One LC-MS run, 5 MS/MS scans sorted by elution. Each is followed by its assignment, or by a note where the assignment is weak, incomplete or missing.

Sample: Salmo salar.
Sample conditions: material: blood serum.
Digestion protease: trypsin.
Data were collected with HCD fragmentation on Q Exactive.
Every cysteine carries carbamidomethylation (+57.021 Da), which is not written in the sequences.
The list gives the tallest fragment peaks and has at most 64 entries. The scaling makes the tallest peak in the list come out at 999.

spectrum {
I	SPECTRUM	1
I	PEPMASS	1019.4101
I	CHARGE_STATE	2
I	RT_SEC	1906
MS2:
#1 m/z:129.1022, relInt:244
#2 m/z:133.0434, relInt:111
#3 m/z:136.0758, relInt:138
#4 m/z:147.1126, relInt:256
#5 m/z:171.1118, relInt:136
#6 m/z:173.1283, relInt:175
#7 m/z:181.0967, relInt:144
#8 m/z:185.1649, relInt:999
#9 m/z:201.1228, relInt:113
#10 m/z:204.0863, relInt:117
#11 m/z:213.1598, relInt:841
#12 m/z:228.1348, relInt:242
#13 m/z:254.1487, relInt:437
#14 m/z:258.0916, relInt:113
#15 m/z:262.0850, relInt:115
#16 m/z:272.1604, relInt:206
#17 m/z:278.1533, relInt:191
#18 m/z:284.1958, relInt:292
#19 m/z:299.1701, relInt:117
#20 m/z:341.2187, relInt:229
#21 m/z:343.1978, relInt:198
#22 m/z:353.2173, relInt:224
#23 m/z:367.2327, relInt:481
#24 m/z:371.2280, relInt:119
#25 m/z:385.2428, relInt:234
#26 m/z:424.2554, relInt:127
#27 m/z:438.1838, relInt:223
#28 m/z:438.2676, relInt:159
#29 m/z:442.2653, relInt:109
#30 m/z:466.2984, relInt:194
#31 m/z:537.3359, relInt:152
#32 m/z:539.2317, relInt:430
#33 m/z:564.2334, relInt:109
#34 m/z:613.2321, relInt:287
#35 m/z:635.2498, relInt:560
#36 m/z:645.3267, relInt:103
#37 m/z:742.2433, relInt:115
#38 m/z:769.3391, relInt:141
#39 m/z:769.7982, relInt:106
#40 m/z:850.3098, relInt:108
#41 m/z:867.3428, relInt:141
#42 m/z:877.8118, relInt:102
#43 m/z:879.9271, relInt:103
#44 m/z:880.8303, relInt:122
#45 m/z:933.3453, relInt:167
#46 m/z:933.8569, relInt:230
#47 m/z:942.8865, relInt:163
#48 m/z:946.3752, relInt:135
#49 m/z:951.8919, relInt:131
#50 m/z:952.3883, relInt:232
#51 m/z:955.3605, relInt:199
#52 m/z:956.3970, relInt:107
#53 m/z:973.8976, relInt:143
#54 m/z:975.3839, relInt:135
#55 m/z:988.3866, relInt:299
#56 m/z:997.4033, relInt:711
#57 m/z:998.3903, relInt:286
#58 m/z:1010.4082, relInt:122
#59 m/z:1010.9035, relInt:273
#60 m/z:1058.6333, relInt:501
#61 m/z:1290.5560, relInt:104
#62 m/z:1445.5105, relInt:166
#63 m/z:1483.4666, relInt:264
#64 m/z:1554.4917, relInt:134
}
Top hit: IVATVAPCCSGDMVTCMK, carrying a calcium ion in place of two protons (+37.947 Da) at an undetermined site (confidence 90%)
Fragment matches:
* 129.1022 = y1-H2O
* 133.0434 = imm(C(cam))
* 147.1126 = y1
* 185.1649 = a2
* 213.1598 = b2
* 254.1487 = int VAT-H2O
* 272.1604 = int VAT
* 278.1533 = y2
* 284.1958 = b3
* 343.1978 = int ATVA
* 367.2327 = b4-H2O
* 371.2280 = int VATV
* 385.2428 = b4
* 438.1838 = y3
* 466.2984 = b5-H2O
* 537.3359 = b6-H2O
* 539.2317 = y4
* 742.2433 = y12++
* 769.3391 = y6
* 877.8118 = y15++
* 1010.4082 = precursor-H2O++
* 1010.9035 = precursor-NH3++
* 1483.4666 = y12

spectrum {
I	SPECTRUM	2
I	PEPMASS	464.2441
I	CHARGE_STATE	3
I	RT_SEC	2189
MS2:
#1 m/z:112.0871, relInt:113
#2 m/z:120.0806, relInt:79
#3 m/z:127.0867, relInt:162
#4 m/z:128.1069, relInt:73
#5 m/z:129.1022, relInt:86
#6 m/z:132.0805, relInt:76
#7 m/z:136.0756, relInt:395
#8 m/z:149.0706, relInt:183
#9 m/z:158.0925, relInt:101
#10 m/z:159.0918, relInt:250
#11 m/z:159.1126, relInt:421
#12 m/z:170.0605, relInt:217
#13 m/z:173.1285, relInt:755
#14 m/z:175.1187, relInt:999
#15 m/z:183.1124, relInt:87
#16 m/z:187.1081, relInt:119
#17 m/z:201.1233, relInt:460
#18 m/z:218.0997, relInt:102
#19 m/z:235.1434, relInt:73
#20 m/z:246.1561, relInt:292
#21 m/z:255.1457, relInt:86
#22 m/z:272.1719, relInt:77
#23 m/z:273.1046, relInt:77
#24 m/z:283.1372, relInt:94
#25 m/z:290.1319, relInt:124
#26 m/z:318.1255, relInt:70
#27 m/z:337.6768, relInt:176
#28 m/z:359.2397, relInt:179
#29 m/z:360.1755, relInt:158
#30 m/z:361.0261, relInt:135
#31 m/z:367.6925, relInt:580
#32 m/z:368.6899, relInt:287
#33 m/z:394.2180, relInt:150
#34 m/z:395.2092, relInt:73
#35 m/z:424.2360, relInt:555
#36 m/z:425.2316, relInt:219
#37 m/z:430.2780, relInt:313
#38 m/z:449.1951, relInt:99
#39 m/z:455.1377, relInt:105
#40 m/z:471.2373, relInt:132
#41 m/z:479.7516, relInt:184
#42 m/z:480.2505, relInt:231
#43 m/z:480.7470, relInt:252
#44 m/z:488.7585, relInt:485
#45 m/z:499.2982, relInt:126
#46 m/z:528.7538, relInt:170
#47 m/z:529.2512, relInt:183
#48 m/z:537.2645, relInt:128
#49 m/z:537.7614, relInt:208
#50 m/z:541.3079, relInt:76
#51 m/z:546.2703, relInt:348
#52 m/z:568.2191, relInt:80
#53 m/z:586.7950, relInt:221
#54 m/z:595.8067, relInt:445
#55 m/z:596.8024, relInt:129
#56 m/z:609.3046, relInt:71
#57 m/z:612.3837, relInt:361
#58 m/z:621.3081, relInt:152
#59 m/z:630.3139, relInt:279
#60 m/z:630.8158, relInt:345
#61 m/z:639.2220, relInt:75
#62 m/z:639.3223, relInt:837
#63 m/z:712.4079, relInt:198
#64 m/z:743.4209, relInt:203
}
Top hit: ISVDEIGPQALAR with a sodium ion in place of a proton (+21.982 Da); the site is not settled (confidence 90%)
Fragment matches:
* 112.0871 = imm(R-NH3)
* 158.0925 = y1-NH3
* 159.1126 = int SV-CO
* 173.1285 = a2
* 175.1187 = y1
* 183.1124 = b2-H2O
* 187.1081 = int SV
* 201.1233 = b2
* 246.1561 = y2
* 283.1372 = int GPQ
* 359.2397 = y3
* 430.2780 = y4
* 479.7516 = y9-H2O++
* 480.2505 = y9-NH3++
* 488.7585 = y9++
* 537.2645 = y10-H2O++
* 537.7614 = y10-NH3++
* 541.3079 = y5-NH3
* 546.2703 = y10++
* 586.7950 = y11-H2O++
* 595.8067 = y11++
* 630.3139 = y12-H2O++
* 630.8158 = y12-NH3++
* 639.3223 = y12++
* 712.4079 = y7

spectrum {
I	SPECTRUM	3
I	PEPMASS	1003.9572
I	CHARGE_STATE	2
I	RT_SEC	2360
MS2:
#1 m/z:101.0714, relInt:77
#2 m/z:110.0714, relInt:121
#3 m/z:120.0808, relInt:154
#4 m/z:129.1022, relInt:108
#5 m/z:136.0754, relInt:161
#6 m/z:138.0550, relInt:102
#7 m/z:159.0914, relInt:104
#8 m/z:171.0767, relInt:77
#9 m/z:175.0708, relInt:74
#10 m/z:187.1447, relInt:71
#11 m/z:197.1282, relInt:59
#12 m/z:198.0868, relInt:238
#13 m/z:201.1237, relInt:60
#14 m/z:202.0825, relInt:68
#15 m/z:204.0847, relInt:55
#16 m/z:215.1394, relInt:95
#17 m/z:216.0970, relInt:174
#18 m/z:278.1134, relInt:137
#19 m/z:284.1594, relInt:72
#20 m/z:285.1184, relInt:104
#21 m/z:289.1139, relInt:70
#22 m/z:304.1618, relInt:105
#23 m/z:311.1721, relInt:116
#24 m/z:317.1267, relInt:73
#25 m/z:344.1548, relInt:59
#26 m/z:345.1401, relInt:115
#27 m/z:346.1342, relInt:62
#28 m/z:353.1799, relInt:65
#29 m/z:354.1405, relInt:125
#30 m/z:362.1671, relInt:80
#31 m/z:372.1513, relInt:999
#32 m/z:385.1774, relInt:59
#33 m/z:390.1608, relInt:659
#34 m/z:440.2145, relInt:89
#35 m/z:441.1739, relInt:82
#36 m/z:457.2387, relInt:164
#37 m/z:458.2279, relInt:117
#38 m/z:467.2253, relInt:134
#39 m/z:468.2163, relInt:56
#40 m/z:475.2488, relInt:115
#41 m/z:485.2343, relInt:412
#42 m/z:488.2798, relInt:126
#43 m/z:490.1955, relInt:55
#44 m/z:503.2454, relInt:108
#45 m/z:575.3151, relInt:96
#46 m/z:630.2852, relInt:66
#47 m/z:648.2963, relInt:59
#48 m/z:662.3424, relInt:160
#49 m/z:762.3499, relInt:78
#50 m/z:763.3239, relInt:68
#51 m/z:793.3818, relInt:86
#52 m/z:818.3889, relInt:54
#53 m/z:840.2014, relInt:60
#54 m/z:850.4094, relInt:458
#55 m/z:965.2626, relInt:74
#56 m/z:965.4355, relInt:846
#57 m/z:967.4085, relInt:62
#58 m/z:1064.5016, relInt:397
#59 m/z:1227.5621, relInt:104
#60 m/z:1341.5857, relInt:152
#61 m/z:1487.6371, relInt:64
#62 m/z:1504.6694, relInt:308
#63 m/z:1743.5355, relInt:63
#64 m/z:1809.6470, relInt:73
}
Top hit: SSNTIYNYVDGMSSALRE (confidence 99%)
Explained intensity: 71%
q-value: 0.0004
Order not fixed by the main ion series: A15-L16, R17-E18
Fragment matches:
* 136.0754 = imm(Y)
* 175.0708 = b2
* 187.1447 = int TI-CO
* 197.1282 = int TI-H2O
* 198.0868 = int NT-H2O
* 202.0825 = int SN
* 215.1394 = int TI
* 216.0970 = int NT
* 278.1134 = int YN
* 289.1139 = b3
* 304.1618 = y2
* 362.1671 = a4
* 372.1513 = b4-H2O
* 390.1608 = b4
* 441.1739 = int YNY
* 475.2488 = a5
* 485.2343 = b5-H2O
* 488.2798 = y4
* 503.2454 = b5
* 575.3151 = y5
* 648.2963 = b6-H2O
* 662.3424 = y6
* 762.3499 = b7-H2O
* 763.3239 = b7-NH3
* 793.3818 = y7
* 850.4094 = y8
* 965.4355 = y9
* 1064.5016 = y10
* 1227.5621 = y11
* 1341.5857 = y12
* 1487.6371 = y13-NH3
* 1504.6694 = y13

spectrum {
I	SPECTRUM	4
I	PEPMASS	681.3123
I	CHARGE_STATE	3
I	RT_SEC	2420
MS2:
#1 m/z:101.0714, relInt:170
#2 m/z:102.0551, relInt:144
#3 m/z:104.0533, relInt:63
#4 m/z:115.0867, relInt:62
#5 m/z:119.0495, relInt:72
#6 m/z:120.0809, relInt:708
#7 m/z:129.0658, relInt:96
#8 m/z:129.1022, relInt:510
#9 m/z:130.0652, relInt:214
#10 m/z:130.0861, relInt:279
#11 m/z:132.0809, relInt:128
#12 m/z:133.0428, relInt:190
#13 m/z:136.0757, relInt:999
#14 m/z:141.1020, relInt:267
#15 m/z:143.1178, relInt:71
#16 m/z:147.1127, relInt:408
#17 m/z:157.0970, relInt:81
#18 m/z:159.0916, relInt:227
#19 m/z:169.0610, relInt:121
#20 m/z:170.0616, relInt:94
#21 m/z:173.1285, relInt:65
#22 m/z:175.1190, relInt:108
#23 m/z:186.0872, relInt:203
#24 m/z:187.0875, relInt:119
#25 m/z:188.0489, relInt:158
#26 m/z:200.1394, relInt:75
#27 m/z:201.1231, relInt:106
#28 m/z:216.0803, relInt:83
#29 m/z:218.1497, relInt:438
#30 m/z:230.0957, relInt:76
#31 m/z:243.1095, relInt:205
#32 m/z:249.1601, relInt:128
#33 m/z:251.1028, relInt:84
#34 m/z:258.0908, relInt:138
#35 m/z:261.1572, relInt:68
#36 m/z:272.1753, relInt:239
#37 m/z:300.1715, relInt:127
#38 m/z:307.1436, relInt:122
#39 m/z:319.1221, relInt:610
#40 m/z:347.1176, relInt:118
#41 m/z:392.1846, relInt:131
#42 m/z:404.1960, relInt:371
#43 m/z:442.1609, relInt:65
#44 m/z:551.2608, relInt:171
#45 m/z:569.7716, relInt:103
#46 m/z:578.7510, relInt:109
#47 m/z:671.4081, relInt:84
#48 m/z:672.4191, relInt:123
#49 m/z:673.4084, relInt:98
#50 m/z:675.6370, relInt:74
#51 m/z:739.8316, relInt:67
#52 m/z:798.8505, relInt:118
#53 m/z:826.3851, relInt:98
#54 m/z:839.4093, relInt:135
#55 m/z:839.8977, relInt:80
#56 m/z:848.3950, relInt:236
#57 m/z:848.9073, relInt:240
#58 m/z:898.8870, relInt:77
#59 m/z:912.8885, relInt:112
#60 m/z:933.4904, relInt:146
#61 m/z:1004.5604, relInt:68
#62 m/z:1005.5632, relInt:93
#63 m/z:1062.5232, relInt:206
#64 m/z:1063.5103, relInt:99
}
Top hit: no peptide assigned

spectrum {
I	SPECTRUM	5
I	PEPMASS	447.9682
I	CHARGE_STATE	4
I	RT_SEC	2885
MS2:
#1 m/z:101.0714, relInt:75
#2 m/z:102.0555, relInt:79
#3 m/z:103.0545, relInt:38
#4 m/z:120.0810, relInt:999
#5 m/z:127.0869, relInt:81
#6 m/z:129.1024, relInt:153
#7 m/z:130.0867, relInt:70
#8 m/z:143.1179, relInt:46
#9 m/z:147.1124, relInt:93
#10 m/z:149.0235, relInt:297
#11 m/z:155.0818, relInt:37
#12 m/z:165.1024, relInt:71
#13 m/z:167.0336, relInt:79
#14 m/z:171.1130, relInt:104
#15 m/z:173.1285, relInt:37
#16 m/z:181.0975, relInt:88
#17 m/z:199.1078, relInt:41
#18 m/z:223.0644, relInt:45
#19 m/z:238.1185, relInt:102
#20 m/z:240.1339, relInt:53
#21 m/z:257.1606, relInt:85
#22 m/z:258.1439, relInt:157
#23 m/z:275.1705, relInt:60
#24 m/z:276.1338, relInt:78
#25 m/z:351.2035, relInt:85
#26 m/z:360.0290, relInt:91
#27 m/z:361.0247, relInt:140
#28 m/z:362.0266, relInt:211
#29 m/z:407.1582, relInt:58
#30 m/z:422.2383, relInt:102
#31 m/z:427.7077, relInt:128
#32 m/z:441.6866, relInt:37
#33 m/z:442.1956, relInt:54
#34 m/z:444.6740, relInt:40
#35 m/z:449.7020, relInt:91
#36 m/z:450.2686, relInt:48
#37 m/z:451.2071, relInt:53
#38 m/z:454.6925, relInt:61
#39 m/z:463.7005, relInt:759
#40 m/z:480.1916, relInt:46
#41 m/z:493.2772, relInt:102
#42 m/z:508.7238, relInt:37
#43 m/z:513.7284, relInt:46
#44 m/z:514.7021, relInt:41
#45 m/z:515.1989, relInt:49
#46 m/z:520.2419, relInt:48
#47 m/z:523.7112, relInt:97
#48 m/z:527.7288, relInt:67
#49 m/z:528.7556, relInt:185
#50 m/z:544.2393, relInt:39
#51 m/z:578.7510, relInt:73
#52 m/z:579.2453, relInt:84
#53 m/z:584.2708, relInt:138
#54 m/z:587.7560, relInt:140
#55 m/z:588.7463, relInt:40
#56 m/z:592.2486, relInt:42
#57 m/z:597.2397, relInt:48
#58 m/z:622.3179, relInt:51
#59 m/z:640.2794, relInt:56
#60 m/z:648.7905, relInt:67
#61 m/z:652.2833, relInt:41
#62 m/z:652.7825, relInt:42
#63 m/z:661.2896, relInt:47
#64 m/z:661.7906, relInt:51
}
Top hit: LGPTVFSADIQEAFQK + a calcium ion in place of two protons (+37.947 Da) (site open) (confidence 90%)
Fragment matches:
* 101.0714 = imm(Q)
* 102.0555 = imm(E)
* 120.0810 = imm(F)
* 129.1024 = y1-H2O
* 130.0867 = y1-NH3
* 143.1179 = a2
* 147.1124 = y1
* 171.1130 = b2
* 257.1606 = y2-H2O
* 258.1439 = y2-NH3
* 275.1705 = y2
* 351.2035 = b4-H2O
* 422.2383 = y3
* 450.2686 = b5-H2O
* 493.2772 = y4
* 508.7238 = y8++
* 544.2393 = y9++
* 578.7510 = y10-H2O++
* 579.2453 = y10-NH3++
* 587.7560 = y10++
* 622.3179 = y5
* 652.2833 = y11-H2O++
* 652.7825 = y11-NH3++
* 661.2896 = y11++
* 661.7906 = y11++ isotope